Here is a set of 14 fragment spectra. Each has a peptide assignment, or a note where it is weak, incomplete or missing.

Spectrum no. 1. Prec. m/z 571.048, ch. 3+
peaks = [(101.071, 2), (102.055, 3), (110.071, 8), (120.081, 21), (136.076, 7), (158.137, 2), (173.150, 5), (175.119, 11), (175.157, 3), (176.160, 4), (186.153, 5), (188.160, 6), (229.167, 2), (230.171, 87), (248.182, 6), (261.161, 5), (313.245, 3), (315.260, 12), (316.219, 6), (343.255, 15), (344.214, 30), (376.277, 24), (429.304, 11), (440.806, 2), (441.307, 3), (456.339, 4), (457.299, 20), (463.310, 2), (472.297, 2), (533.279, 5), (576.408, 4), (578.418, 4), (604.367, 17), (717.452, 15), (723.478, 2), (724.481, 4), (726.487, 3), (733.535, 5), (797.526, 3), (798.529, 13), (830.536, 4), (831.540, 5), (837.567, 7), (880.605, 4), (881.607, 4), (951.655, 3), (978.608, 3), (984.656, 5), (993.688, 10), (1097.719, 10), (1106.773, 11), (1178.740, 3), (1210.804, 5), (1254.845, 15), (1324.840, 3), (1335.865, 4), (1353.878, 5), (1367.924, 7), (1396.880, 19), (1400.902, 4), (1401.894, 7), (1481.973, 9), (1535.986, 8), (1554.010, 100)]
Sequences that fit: {"[TMT6plex]-NIFLLFK[TMT6plex]K[TMT6plex] as its M+1 isotope": "99%"}
Molecular formula: C76[13C]12H143N14[15N]3O16
Share of listed intensity explained: 43%
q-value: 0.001
Order taken from the database: none
Annotated peaks: y1+ = 376.277, y2+ = 733.535, y3+ = 880.605, y3++ = 440.806, y4+ = 993.688, y5+ = 1106.773, b1+ = 344.214, b2+ = 457.299, b3+ = 604.367, b4+ = 717.452, b5+ = 830.536, a1+ = 316.219, a2+ = 429.304, immonium F = 120.081, cleaved tag = 230.171, y3++ isotope = 441.307, b5+ isotope = 831.540, y3+ isotope = 881.607

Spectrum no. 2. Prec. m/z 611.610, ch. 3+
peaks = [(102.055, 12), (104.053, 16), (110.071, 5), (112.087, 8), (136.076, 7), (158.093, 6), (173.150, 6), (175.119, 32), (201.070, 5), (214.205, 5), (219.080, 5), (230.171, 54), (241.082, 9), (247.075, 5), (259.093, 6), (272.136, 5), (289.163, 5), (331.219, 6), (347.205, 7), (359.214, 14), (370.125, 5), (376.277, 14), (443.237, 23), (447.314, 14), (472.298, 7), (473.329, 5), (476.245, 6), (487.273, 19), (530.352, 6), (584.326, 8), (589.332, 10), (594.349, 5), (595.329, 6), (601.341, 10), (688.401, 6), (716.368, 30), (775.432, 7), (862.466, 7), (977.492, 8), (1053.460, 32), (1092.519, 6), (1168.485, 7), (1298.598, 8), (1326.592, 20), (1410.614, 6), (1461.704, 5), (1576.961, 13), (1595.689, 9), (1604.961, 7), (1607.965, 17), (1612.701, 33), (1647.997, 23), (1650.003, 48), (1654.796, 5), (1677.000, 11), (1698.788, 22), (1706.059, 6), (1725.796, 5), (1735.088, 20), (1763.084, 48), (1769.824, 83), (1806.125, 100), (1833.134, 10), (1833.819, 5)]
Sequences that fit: {"[TMT6plex]-ELEDATETADAM[Oxidation]NR and a sodium ion in place of a proton (+21.982 Da), position not fixed by the fragments": "90%"}
Annotated peaks: y1+ = 175.119, y2+ = 289.163, b1+ = 359.214, b2+ = 472.298, b3+ = 601.341, b4+ = 716.368, b10+ = 1326.592, y1-NH3+ = 158.093, y2-NH3+ = 272.136, y4-CH4SO+ = 443.237, y10-CH4SO+ = 1053.460, y11-CH4SO+ = 1168.485, y13-CH4SO+ = 1410.614, a1+ = 331.219, a10+ = 1298.598, immonium E = 102.055, immonium M = 104.053, immonium R-NH3 = 112.087, cleaved tag = 230.171

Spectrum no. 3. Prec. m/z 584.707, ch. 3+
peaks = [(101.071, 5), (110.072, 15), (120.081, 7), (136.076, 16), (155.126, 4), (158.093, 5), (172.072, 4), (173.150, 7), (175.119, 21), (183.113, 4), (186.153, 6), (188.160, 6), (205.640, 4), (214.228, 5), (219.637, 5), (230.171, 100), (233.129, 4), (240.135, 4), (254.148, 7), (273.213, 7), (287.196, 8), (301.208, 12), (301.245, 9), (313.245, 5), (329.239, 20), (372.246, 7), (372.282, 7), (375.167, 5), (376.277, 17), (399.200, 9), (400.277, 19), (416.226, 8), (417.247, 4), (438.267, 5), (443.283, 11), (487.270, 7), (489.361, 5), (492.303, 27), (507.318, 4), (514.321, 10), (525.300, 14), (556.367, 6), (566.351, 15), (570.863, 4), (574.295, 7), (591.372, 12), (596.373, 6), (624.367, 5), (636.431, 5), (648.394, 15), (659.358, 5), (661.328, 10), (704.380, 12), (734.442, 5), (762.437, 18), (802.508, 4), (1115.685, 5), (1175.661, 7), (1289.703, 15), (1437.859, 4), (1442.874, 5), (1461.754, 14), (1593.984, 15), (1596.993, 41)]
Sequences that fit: {"[TMT6plex]-AGEATVK[TMT6plex]FLK[TMT6plex] as its M+1 isotope": "90%"}
Molecular formula: C73[13C]12H142N15[15N]3O20
Share of listed intensity explained: 25%
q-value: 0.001
Order taken from the database: G2-E3, A4-T5, V6-K7
Annotated peaks: y1+ = 376.277, y2+ = 489.361, y3+ = 636.431, b1+ = 301.208, b3+ = 487.270, b5+ = 659.358, b7+ = 1115.685, a1+ = 273.213, immonium F = 120.081, cleaved tag = 230.171

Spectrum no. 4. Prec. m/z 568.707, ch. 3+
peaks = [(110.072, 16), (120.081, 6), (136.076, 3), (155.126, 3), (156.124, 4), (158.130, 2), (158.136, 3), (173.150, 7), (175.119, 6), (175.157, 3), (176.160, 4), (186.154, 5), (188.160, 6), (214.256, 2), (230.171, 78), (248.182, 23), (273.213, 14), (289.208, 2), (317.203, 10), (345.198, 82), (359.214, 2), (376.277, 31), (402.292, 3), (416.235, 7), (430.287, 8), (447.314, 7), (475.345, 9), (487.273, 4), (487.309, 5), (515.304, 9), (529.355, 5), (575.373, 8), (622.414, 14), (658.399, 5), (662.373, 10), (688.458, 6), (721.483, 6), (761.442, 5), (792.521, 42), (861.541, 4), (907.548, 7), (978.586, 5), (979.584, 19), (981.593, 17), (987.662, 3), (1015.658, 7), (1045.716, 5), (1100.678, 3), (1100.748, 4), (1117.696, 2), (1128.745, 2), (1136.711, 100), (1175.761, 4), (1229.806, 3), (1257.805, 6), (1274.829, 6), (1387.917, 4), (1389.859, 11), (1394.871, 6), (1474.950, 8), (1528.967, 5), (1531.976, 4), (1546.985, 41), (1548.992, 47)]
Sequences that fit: {"[TMT6plex]-SIVEK[TMT6plex]IQAK[TMT6plex] as its M+1 isotope": "90%"}
Molecular formula: C69[13C]12H142N15[15N]3O20
Share of listed intensity explained: 23%
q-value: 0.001
Order taken from the database: none
Annotated peaks: y1+ = 376.277, y2+ = 447.314, y3+ = 575.373, y4+ = 688.458, y5+ = 1045.716, b1+ = 317.203, b2+ = 430.287, b3+ = 529.355, b4+ = 658.399, b5+ = 1015.658, b6+ = 1128.745, a1+ = 289.208, a2+ = 402.292, a5+ = 987.662, a6+ = 1100.748, cleaved tag = 230.171

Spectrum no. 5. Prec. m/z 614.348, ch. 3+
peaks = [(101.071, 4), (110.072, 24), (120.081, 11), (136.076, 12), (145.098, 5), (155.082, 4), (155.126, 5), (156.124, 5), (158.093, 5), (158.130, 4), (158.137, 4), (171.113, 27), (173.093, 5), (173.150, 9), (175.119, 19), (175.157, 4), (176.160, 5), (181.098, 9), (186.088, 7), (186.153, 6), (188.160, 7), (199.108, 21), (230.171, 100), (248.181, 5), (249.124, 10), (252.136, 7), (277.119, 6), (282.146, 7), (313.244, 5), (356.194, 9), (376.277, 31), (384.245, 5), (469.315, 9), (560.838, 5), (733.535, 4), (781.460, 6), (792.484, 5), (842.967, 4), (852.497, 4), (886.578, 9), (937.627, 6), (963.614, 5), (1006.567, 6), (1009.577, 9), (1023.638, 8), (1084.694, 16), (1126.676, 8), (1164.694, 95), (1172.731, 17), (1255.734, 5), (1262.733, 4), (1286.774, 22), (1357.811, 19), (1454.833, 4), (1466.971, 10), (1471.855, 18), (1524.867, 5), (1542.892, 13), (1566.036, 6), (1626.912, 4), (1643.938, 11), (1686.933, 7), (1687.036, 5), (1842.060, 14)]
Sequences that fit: {"TPTANANSFGFK[TMT6plex]K[TMT6plex]": "85%", "anything else": "15%"}
Molecular formula: C78[13C]8H135N19[15N]2O23
Share of listed intensity explained: 33%
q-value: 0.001
Order taken from the database: T1-P2, T3-S8, G10-F11
Annotated peaks: y1+ = 376.277, y2+ = 733.535, y4+ = 937.627, y4++ = 469.315, y5+ = 1084.694, b2+ = 199.108, y10-NH3+ = 1524.867, b2-H2O+ = 181.098, b3-H2O+ = 282.146, a2+ = 171.113, immonium F = 120.081, cleaved tag = 230.171

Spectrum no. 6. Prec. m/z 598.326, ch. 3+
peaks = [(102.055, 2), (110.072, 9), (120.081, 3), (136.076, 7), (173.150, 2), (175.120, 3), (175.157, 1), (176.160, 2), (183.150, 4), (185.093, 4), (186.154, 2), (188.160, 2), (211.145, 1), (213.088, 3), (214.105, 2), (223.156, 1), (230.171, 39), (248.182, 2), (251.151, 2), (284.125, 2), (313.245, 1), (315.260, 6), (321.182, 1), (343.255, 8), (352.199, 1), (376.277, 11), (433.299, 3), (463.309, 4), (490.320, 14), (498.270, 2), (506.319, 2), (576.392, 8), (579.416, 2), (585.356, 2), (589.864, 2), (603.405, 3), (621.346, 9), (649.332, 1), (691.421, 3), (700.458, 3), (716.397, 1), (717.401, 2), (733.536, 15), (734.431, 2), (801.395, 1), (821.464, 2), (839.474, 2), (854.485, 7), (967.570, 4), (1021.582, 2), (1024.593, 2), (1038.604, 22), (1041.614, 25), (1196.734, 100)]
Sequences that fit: {"DPAETLHLSEPLGGK[TMT6plex]": "90%"}
Molecular formula: C76[13C]4H130N19[15N]O26
Share of listed intensity explained: 26%
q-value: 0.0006
Order taken from the database: E4-E10
Annotated peaks: y1+ = 376.277, y2+ = 433.299, y3+ = 490.320, y4+ = 603.405, y5+ = 700.458, y14++ = 839.474, b2+ = 213.088, b3+ = 284.125, a2+ = 185.093, immonium E = 102.055, immonium H = 110.072, cleaved tag = 230.171

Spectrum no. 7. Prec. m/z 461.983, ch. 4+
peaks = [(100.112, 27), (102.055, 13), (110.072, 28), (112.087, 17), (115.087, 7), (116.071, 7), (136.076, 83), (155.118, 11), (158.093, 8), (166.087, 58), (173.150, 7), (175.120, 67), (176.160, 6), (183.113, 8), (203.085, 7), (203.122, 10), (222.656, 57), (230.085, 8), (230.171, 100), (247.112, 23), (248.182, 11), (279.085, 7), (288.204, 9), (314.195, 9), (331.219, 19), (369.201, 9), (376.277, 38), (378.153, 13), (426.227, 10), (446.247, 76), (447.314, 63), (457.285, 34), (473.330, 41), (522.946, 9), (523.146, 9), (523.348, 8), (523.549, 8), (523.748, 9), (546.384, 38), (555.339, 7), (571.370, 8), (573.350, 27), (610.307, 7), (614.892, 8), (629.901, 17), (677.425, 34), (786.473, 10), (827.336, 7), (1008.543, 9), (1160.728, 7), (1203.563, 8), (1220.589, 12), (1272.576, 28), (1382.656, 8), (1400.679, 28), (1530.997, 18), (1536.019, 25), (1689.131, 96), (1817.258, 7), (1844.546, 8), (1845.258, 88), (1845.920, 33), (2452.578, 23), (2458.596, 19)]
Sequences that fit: {"[TMT6plex]-TN[Deamidated]YNDRYDEIRR": "98%"}
Molecular formula: C75[13C]4H122N23[15N]O27
Share of listed intensity explained: 35%
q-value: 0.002
Order taken from the database: Y3-R6, Y7-D8, I10-R11
Annotated peaks: y1+ = 175.120, y3++ = 222.656, y4+ = 573.350, y6++ = 426.227, b1+ = 331.219, b2+ = 446.247, b8+ = 1272.576, y1-NH3+ = 158.093, y2-NH3+ = 314.195, y4-H2O+ = 555.339, y10-NH3+ = 1382.656, immonium E = 102.055, immonium R-NH3 = 112.087, immonium Y = 136.076, cleaved tag = 230.171

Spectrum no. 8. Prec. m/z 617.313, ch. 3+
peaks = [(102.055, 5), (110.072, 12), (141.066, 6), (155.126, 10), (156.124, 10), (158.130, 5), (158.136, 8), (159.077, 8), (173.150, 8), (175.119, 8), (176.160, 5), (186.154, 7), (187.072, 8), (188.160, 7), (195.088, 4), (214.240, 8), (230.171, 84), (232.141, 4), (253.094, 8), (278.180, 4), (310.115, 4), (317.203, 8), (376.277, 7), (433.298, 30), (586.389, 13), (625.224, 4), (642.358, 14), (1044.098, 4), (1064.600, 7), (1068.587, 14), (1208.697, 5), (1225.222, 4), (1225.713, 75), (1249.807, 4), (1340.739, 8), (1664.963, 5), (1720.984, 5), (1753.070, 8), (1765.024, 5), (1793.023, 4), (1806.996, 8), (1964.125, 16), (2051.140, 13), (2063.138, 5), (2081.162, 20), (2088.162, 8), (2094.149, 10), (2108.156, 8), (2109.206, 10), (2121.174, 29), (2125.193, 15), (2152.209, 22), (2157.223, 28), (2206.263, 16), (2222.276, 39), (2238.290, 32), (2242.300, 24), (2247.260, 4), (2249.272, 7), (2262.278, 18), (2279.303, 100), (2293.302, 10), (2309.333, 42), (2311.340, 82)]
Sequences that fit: {"GEEGHDPK[TMT6plex]EPEQLR": "70%", "anything else": "30%"}
Annotated peaks: y1+ = 175.119, y5+ = 642.358, y8+ = 1225.713, y9+ = 1340.739, b2+ = 187.072, b6+ = 625.224, y8-NH3+ = 1208.697, a2+ = 159.077, immonium E = 102.055, immonium H = 110.072, cleaved tag = 230.171

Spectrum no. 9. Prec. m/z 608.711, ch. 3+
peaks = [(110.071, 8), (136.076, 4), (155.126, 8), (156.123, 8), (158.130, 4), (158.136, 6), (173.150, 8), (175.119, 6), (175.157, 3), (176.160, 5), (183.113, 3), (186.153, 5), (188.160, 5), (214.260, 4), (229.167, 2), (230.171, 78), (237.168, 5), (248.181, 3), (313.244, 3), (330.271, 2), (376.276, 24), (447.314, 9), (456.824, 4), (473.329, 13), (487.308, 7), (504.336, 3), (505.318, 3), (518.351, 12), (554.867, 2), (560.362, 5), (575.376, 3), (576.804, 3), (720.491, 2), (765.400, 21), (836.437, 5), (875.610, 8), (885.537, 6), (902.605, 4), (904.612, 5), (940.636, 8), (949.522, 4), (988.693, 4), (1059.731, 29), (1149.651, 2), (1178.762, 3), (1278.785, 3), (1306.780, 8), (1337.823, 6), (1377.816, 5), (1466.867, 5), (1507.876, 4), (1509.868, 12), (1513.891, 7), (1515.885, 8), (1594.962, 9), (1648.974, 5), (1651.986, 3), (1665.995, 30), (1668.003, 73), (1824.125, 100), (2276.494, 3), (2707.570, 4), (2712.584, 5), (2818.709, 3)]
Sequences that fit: {"[TMT6plex]-KEYDALK[TMT6plex]AAK[TMT6plex]": "70%", "K[TMT6plex]EYDALK[TMT6plex]AAK[TMT6plex]": "25%"}
Localization is not certain.
Annotated peaks (best match): y1+ = 376.276, y2+ = 447.314, y3+ = 518.351, y4+ = 875.610, y5+ = 988.693, y6+ = 1059.731, y8+ = 1337.823, y9+ = 1466.867, b2+ = 487.308, b4+ = 765.400, b5+ = 836.437, b6+ = 949.522, b7+ = 1306.780, b8+ = 1377.816, a1+ = 330.271, a7+ = 1278.785, parent+ = 1824.125, immonium Y = 136.076, cleaved tag = 230.171

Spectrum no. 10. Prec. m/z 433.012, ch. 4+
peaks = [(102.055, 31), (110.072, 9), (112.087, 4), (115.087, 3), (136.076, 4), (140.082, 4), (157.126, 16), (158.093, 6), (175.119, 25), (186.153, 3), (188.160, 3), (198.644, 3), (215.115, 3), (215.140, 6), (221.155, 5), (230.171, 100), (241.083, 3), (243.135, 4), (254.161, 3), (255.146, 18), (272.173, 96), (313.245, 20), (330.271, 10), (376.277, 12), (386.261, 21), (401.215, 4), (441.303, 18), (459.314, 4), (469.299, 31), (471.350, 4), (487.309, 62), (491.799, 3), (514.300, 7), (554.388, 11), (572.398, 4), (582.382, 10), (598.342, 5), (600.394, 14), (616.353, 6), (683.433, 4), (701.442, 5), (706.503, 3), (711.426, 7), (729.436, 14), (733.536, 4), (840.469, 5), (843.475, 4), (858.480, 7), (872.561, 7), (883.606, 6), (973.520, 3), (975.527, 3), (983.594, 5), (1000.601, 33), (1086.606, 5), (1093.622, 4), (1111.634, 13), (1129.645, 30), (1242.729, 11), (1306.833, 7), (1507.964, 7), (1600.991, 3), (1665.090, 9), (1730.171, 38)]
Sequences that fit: {"EK[TMT6plex]LEEK[TMT6plex]IEPR": "99%"}
Molecular formula: C71[13C]8H135N17[15N]2O23
Share of listed intensity explained: 69%
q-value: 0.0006
Order taken from the database: E1-K2
Annotated peaks: y1+ = 175.119, y2+ = 272.173, y3+ = 401.215, y4+ = 514.300, y6+ = 1000.601, y7+ = 1129.645, y8+ = 1242.729, b2+ = 487.309, b3+ = 600.394, b4+ = 729.436, b5+ = 858.480, y1-NH3+ = 158.093, y2-H2O+ = 254.161, y2-NH3+ = 255.146, y6-H2O++ = 491.799, y7-H2O+ = 1111.634, b2-H2O+ = 469.299, b3-H2O+ = 582.382, b4-H2O+ = 711.426, b5-H2O+ = 840.469, a1+ = 102.055, a2+ = 459.314, a3+ = 572.398, a4+ = 701.442, internal-LE-CO = 215.140, internal-LE = 243.135, internal-K[TMT6plex]L = 471.350, internal-EEK[TMT6plex]-H2O = 598.342, internal-EEK[TMT6plex] = 616.353, immonium R-NH3 = 112.087, cleaved tag = 230.171

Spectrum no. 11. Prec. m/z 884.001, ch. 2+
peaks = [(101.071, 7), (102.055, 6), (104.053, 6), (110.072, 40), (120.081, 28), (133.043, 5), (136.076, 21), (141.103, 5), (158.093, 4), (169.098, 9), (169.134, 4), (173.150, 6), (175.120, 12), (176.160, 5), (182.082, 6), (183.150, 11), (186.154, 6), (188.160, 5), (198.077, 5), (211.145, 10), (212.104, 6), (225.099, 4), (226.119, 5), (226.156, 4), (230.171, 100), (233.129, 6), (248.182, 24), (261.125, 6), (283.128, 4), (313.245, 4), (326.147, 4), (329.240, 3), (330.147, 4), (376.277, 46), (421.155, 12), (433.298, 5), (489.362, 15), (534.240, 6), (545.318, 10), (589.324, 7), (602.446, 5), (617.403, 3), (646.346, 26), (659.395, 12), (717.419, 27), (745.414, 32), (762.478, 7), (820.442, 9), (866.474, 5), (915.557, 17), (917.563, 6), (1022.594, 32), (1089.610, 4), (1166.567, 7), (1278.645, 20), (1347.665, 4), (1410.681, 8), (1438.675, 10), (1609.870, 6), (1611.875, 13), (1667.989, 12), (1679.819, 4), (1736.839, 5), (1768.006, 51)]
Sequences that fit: {"[TMT6plex]-K[Succinyl]MGVPYC[Carbamidomethyl]IIK[TMT6plex]": "90%"}
Molecular formula: C75[13C]8H137N15[15N]2O20S2
Share of listed intensity explained: 46%
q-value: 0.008
Order taken from the database: K1-M2, P5-Y6
Annotated peaks: y1+ = 376.277, y2+ = 489.362, y3+ = 602.446, y4+ = 762.478, y6+ = 1022.594, b2+ = 589.324, b3+ = 646.346, b4+ = 745.414, b8+ = 1278.645, a4+ = 717.419, internal-PYC[Carbamidomethyl] = 421.155, internal-PYC[Carbamidomethyl]I = 534.240, immonium M = 104.053, immonium C(cam) = 133.043, immonium Y = 136.076, cleaved tag = 230.171

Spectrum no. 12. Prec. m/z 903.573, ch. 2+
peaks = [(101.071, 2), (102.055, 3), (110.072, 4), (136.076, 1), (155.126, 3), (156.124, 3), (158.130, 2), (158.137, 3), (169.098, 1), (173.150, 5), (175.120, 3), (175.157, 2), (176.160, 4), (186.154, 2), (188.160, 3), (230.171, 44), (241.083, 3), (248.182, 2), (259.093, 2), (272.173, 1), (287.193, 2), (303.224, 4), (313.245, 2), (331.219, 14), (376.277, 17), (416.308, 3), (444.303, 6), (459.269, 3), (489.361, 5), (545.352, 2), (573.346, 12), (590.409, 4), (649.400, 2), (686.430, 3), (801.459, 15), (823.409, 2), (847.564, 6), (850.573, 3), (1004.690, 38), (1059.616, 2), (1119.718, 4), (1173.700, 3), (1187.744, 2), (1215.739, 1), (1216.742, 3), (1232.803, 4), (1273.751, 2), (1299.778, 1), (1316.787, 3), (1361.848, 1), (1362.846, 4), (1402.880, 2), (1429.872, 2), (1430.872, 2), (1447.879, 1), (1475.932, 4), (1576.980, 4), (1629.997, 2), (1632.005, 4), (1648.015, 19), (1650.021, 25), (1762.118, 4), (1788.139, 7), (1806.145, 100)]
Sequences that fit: {"[TMT6plex]-TIELDGK[TMT6plex]TIK[TMT6plex] as its M+1 isotope": "99%"}
Molecular formula: C73[13C]12H148N15[15N]3O23
Share of listed intensity explained: 44%
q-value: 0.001
Order taken from the database: G6-K7
Annotated peaks: y1+ = 376.277, y2+ = 489.361, y3+ = 590.409, y5+ = 1004.690, y6+ = 1119.718, y7+ = 1232.803, y8+ = 1361.848, b1+ = 331.219, b2+ = 444.303, b3+ = 573.346, b4+ = 686.430, b5+ = 801.459, b7+ = 1215.739, b8+ = 1316.787, b9+ = 1429.872, a1+ = 303.224, a2+ = 416.308, a3+ = 545.352, a7+ = 1187.744, immonium E = 102.055, cleaved tag = 230.171, b7+ isotope = 1216.742, y8+ isotope = 1362.846, b9+ isotope = 1430.872

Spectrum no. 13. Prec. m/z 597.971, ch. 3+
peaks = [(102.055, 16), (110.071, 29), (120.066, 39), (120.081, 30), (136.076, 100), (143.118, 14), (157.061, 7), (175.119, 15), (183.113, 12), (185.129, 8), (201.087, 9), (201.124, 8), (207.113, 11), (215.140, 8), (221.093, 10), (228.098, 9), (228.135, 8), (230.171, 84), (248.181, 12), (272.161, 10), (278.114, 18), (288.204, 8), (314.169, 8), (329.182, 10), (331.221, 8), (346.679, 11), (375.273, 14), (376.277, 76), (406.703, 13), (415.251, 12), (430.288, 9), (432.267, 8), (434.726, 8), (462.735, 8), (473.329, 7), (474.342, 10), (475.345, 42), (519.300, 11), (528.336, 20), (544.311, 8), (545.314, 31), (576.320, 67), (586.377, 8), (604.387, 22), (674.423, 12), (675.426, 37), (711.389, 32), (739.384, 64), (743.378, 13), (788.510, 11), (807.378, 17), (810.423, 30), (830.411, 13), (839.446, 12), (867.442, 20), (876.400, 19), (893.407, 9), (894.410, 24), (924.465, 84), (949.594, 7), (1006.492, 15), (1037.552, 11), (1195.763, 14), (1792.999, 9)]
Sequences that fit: {"[TMT6plex]-TTSGYAGGLSSAYGGLT": "99%"}
Molecular formula: C75[13C]4H123N18[15N]O28
Share of listed intensity explained: 48%
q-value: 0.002
Order taken from the database: S10-L16
Annotated peaks: y1+ = 120.066, b1+ = 331.221, b2+ = 432.267, b3+ = 519.300, b4+ = 576.320, b5+ = 739.384, b6+ = 810.423, b7+ = 867.442, b8+ = 924.465, b9+ = 1037.552, y1-H2O+ = 102.055, y2-H2O+ = 215.140, y3-H2O+ = 272.161, y4-H2O+ = 329.182, a5+ = 711.389, a7+ = 839.446, internal-GGL = 228.135, internal-YGG = 278.114, immonium Y = 136.076, cleaved tag = 230.171

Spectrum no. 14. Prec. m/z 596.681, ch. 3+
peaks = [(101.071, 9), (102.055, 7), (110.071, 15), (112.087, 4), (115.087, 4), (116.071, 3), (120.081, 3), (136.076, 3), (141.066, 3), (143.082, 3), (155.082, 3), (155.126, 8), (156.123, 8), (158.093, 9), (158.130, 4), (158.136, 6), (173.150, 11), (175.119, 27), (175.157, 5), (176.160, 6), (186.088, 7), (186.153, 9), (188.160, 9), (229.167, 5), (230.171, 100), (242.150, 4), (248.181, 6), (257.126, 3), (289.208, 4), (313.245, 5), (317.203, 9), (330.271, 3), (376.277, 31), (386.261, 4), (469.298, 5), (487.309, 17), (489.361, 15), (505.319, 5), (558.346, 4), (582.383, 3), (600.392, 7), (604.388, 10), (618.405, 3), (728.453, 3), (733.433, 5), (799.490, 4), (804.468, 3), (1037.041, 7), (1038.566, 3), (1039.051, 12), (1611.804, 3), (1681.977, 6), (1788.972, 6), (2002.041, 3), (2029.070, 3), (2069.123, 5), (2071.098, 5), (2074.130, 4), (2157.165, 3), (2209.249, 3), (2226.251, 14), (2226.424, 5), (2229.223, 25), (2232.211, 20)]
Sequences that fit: {"EK[TMT6plex]LQAANAEDIK[TMT6plex]": "99%"}
Molecular formula: C72[13C]8H136N18[15N]2O25
Share of listed intensity explained: 40%
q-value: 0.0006
Order taken from the database: E1-K2, A6-N7
Annotated peaks: y1+ = 376.277, y2+ = 489.361, y3+ = 604.388, y4+ = 733.433, y5+ = 804.468, b2+ = 487.309, b3+ = 600.392, b4+ = 728.453, b5+ = 799.490, b2-H2O+ = 469.298, b3-H2O+ = 582.383, a1+ = 102.055, internal-AAN = 257.126, immonium Q = 101.071, cleaved tag = 230.171

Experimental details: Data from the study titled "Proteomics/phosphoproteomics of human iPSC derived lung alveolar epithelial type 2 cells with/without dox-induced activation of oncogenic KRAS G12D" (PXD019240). The origin of the sample is Homo sapiens. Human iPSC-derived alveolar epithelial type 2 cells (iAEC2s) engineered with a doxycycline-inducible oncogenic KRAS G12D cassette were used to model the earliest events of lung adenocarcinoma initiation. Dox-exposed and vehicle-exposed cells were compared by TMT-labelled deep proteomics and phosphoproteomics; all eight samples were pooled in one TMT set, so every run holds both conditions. For digestion, trypsin was used. The measurements were made on Q Exactive HF-X. Multiply charged fragments may be listed at their singly charged m/z, since the data were charge-deconvoluted.